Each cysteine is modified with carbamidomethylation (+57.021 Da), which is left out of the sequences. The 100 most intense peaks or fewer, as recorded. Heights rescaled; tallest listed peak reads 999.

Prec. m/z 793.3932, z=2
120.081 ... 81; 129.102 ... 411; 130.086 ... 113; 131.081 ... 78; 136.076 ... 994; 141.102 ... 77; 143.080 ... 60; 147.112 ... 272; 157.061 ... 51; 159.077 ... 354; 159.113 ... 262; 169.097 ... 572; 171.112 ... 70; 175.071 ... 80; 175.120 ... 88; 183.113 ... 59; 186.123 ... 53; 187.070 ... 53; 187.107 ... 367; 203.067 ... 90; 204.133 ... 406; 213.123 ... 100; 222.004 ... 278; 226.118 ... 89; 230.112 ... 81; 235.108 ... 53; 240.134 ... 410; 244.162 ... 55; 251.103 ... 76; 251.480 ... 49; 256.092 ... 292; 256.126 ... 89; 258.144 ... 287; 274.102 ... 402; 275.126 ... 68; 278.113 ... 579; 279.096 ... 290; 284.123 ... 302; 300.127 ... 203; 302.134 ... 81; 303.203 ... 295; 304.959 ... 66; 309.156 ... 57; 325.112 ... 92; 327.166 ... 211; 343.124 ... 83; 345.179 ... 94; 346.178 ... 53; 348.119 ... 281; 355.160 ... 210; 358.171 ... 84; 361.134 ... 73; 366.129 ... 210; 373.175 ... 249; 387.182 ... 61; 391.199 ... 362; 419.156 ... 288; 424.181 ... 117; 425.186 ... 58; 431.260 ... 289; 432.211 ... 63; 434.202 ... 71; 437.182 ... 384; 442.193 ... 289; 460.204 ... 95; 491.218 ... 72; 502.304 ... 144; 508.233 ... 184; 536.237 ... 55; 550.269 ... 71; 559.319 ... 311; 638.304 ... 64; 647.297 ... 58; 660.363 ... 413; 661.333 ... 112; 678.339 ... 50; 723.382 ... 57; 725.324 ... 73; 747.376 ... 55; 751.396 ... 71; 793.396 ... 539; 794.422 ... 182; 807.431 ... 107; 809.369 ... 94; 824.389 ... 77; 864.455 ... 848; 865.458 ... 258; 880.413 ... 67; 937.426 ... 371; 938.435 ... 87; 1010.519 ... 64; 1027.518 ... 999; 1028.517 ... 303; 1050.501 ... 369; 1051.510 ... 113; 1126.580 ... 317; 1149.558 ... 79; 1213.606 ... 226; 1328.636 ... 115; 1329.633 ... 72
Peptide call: VSAN[Deamidated]SVYGFTGAQVGK (prob. 0.99)
Mods: deamidation on N4 | Explained intensity: 63% | Cleavages seen: 14 of 15 | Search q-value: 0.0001 | Organism: Mus musculus | Order not fixed by the main ion series: V1-S2
Annotated peaks: 120.081 = F immonium | 129.102 = y1-H2O | 130.086 = y1-NH3 | 131.081 = int(SA-CO) | 136.076 = Y immonium | 147.112 = y1 | 159.077 = int(SA) | 159.113 = a2 | 169.097 = b2-H2O | 175.071 = int(N[Deamidated]S-CO) | 186.123 = y2-H2O | 187.070 = int(AN[Deamidated]) | 187.107 = b2 | 203.067 = int(N[Deamidated]S) | 204.133 = y2 | 230.112 = int(TGA) | 240.134 = b3-H2O | 256.092 = int(SAN[Deamidated]-H2O) | 258.144 = b3 | 274.102 = int(SAN[Deamidated]) | 284.123 = int(N[Deamidated]SV-H2O) | 302.134 = int(N[Deamidated]SV) | 303.203 = y3 | 355.160 = b4-H2O | 358.171 = int(TGAQ) | 361.134 = int(SAN[Deamidated]S) | 373.175 = b4 | 431.260 = y4 | 442.193 = b5-H2O | 460.204 = b5 | 502.304 = y5 | 559.319 = y6 | 660.363 = y7 | 793.396 = precursor++ | 807.431 = y8 | 864.455 = y9 | 865.458 = y9 13C | 1027.518 = y10 | 1028.517 = y10 13C | 1126.580 = y11 | 1213.606 = y12 | 1328.636 = y13 | 1329.633 = y13 13C

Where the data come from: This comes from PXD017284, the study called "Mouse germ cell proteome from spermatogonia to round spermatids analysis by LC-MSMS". Origin (species): Mus musculus. Proteins were proteolysed with trypsin. The measurements used Q Exactive HF as the mass spectrometer and HCD for fragmentation.